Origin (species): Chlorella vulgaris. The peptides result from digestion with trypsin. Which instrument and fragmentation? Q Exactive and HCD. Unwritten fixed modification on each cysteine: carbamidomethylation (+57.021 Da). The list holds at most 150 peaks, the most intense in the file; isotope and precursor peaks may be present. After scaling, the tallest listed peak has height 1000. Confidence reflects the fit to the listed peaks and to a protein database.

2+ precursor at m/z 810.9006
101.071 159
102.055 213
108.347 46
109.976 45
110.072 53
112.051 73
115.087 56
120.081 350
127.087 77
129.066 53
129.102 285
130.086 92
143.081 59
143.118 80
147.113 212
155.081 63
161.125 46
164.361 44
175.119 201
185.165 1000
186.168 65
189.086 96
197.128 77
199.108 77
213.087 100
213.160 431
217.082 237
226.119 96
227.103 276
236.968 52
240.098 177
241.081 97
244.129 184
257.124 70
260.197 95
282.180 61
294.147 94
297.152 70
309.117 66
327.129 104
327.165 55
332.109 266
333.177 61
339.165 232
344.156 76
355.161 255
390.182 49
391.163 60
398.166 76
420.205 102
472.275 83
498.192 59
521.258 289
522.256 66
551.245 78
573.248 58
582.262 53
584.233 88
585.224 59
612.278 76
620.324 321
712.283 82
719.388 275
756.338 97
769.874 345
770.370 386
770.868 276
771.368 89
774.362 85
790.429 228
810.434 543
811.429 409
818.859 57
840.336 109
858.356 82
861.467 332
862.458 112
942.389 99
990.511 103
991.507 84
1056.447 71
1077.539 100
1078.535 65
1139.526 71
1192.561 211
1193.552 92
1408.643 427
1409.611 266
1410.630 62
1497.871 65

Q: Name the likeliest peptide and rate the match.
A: LVSEDSEAAVVTSGEK
Certainty: very strong

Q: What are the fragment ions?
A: 102.055 immonium E, 129.102 y1-18, 130.086 y1-17, 147.113 y1, 185.165 a2, 186.168 a2+i, 213.160 b2, 282.180 b3-18, 332.109 SED internal, 333.177 y3, 420.205 y4, 521.258 y5, 620.324 y6, 719.388 y7, 790.429 y8, 861.467 y9, 990.511 y10, 991.507 y10+i, 1077.539 y11, 1078.535 y11+i, 1192.561 y12, 1408.643 y14

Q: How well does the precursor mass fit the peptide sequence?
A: The calculated value is m/z 810.9018, and the resulting error is -1.5 ppm.

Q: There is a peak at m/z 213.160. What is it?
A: m/z 213.160: b2, the first 2 residues (LV), charge 1+.

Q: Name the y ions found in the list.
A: y1, y3, y4, y5, y6, y7, y8, y9, y10, y11, y12 and y14.

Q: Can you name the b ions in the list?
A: b2.